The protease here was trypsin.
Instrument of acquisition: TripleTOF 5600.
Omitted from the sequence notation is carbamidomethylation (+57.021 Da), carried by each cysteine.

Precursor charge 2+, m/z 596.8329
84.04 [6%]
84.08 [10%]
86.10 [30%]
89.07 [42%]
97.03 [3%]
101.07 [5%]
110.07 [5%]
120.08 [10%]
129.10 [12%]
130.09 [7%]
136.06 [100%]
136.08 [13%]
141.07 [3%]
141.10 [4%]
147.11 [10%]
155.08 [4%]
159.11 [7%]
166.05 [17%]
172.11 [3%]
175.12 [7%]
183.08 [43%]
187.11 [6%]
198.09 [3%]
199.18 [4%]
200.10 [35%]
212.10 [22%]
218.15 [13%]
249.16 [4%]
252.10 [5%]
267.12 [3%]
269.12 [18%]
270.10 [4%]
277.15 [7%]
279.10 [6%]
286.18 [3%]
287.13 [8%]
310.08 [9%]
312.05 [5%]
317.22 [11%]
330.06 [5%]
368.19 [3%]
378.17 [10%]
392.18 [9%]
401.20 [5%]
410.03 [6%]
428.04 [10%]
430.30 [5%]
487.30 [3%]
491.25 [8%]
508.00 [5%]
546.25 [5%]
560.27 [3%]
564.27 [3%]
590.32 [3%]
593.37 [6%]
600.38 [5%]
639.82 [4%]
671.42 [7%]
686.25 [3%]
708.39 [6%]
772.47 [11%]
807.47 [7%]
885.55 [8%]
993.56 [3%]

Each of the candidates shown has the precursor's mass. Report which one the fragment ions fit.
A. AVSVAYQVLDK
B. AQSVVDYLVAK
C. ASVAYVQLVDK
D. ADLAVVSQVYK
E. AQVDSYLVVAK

B; AQSVVDYLVAK.

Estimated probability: 99%
Explained peaks: 147.11 (y1 +K); 218.15 (y2 +A); 317.22 (y3 +V); 430.30 (y4 +L); 593.37 (y5 +Y); 708.39 (y6 +D); 807.47 (y7 +V); 993.56 (y9 +SV); 200.10 (b2 +AQ); 287.13 (b3 +S); 129.10 (y1-H2O); 130.09 (y1-NH3); 183.08 (b2-NH3); 269.12 (b3-H2O); 368.19 (b4-H2O); 172.11 (a2); 286.18 (internal-SVV); 378.17 (internal-VDY); 392.18 (internal-DYL); 401.20 (internal-SVVD); 491.25 (internal-VDYL); 84.04 (imm(Q-NH3)); 84.08 (imm(K-NH3)); 86.10 (imm(L/I)); 101.07 (imm(Q)); 136.08 (imm(Y))